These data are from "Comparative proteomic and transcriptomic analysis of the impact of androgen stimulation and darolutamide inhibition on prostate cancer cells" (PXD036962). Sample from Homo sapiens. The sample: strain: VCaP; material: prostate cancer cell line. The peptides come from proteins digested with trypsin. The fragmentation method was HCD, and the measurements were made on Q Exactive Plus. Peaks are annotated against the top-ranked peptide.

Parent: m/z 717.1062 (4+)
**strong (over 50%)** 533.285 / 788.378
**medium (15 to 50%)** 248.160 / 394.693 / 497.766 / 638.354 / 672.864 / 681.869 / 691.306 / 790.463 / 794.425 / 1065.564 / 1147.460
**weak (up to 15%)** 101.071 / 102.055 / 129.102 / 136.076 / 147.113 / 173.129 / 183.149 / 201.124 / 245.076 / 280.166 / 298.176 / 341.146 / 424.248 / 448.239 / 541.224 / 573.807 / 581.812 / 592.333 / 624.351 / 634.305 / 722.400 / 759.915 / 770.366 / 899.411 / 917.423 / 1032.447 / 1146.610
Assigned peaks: 147.11 is y1 +K | 248.16 is y2 +T | 448.24 is y4 +AE | 634.31 is y6 +GE | 788.38 is y8 +PG | 394.69 is y8++ | 917.42 is y9 +E | 1032.45 is y10 +D | 592.33 is b5 | 790.46 is b7 +VV | 424.25 is b8++ +G | 497.77 is b9++ +M(+15.99) | 1065.56 is b10 +A | 533.29 is b10++ | 581.81 is b11++ +P | 638.35 is b12++ +L | 681.87 is b13++ +S | 759.92 is b15++ +VG | 129.10 is y1-H2O | 770.37 is y8-H2O | 899.41 is y9-H2O | 672.86 is b13-H2O++ | 722.40 is b14-H2O++ | 794.43 is b16-H2O++ | 173.13 is internal LS-CO | 201.12 is internal LS | 245.08 is internal DE | 280.17 is internal PLS-H2O | 298.18 is internal PLS | 341.15 is internal EPGG | 541.22 is internal PGGEAE | 101.07 is immonium Q | 102.06 is immonium E
Call: RLGQHVVGM(+15.99)APLSVGSLDDEPGGEAETK - 99%
Theoretical neutral mass: 2864.3974 Da
Mass error: -0.6 ppm
Protein's organism: Homo sapiens